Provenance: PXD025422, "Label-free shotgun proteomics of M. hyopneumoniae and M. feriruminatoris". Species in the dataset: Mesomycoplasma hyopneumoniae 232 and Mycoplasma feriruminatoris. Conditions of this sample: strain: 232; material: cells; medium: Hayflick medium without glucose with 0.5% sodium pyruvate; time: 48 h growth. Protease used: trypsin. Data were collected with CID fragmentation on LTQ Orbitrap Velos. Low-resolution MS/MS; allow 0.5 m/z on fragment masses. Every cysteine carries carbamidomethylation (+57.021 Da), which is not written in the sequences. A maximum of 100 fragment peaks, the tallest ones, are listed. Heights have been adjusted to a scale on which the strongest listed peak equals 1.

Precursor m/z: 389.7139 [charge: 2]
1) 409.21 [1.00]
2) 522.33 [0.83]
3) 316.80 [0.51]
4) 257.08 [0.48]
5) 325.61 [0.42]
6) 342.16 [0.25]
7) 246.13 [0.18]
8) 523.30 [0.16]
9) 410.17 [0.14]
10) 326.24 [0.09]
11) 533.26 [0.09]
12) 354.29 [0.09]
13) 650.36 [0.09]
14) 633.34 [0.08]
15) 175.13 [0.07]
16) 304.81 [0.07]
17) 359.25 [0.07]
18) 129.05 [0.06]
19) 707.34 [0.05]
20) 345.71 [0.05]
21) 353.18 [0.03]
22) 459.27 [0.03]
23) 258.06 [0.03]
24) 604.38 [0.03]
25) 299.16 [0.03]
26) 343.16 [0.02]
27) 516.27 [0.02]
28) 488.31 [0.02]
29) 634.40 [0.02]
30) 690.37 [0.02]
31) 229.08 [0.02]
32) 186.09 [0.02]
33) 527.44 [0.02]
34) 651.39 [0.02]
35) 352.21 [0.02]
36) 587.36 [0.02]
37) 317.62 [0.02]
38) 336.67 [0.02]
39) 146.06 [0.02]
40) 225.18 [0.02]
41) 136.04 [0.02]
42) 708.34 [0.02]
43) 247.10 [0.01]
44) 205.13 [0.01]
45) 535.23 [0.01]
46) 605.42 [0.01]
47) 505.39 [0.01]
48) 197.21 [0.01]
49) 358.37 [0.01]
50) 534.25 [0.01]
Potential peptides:
- AGQIYAR [99%]
Mods: none | Chemical formula: C34H55N11O10 | Calculated mass: 777.4133 Da | Precursor mass error: -0.1 ppm | Bonds covered: 6 of 6 | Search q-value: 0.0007 | Taxon: Mesomycoplasma hyopneumoniae | Stretches of unproven order: none
Fragment matches:
- 129.05: b2
- 175.13: y1
- 246.13: y2
- 257.08: b3
- 325.61: y5++
- 342.16: a4
- 353.18: b4-NH3
- 354.29: y6++
- 409.21: y3
- 410.17: y3 13C
- 516.27: b5-NH3
- 522.33: y4
- 523.30: y4 13C
- 533.26: b5
- 534.25: b5 13C
- 604.38: b6
- 605.42: b6 13C
- 633.34: y5-NH3
- 634.40: y5-NH3 13C
- 650.36: y5
- 651.39: y5 13C
- 707.34: y6
- 708.34: y6 13C